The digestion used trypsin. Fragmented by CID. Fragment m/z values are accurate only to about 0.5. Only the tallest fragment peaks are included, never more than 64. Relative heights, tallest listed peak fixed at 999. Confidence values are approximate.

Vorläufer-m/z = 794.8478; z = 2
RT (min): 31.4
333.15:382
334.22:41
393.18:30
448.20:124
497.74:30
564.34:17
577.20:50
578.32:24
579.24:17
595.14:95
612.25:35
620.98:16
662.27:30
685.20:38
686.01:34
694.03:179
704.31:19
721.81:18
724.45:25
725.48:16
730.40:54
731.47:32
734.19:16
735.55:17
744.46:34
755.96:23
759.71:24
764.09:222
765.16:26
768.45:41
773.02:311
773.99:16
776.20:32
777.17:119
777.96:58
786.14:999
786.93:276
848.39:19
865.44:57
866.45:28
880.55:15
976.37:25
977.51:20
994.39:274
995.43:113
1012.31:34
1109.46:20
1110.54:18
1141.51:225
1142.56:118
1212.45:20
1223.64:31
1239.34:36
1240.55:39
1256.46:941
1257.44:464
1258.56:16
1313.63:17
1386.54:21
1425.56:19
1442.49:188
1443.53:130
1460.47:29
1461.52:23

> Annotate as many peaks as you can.
333.15 [y3]; 448.20 [y4]; 994.39 [y8]; 612.25 [y10^2]; 1386.54 [y11]; 694.03 [y11^2]; 744.46 [y12^2]; 595.14 [b5]; 865.44 [b7]; 1012.31 [b8]; 1141.51 [b9]; 1256.46 [b10]; 1442.49 [b12]; 976.37 [y8-H2O]; 1425.56 [b12-NH3]; 786.14 [parent-H2O^2]; 866.45 [b7 isotope]; 995.43 [y8 isotope]; 1142.56 [b9 isotope]; 1257.44 [b10 isotope]; 1443.53 [b12 isotope]

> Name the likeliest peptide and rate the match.
TTYNDNRFEDGEK
Confidence: firm, 99%
Lower-ranked matches: none close

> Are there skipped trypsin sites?
1, on the C-terminal side of R7.

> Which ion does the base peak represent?
m/z 786.14 = parent-H2O^2; the whole peptide after loss of water.